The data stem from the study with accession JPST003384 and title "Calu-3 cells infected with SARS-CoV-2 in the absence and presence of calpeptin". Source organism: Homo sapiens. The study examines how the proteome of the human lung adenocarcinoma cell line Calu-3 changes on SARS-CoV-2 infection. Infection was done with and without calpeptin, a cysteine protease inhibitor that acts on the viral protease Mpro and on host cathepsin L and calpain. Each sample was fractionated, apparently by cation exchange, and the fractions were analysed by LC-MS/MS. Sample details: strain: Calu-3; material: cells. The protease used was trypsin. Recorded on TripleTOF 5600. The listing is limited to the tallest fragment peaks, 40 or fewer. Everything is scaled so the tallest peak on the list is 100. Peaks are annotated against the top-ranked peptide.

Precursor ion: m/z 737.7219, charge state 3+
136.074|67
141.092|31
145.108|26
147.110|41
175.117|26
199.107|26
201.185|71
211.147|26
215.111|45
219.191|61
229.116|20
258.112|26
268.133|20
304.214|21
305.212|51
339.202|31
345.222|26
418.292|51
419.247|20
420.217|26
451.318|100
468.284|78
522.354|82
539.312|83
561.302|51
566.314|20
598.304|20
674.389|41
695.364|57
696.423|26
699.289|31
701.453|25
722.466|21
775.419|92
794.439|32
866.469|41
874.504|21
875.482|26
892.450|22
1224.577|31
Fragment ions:
175.117,y1 +R
345.222,y3 +LG
561.302,y5 +SE
674.389,y6 +I
775.419,y7 +T
874.504,y8 +V
598.304,y16(3+)
566.314,b2 +[+304.2054]-NF
695.364,b3 +E
794.439,b4 +V
1224.577,b8
215.111,y2-17
305.212,cleaved tag
Proposed peptide: [+304.2054]-NFEVEADDLVTISELGR - very strong
Modifications: an iTRAQ 8-plex tag on the N-terminus
Molecular formula: C89[13C]7H155N24[15N]O34
Precursor mass error: +2.9 ppm
Cleavages seen: 11 of 16
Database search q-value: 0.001
Protein: Dual specificity mitogen-activated protein kinase kinase 3 (MAP2K3, P46734)
Protein positions: 56-72
Taxon: Homo sapiens
Observed mass: 2210.144 Da
Stretches of unproven order: E5-D8, S13-E14, L15-G16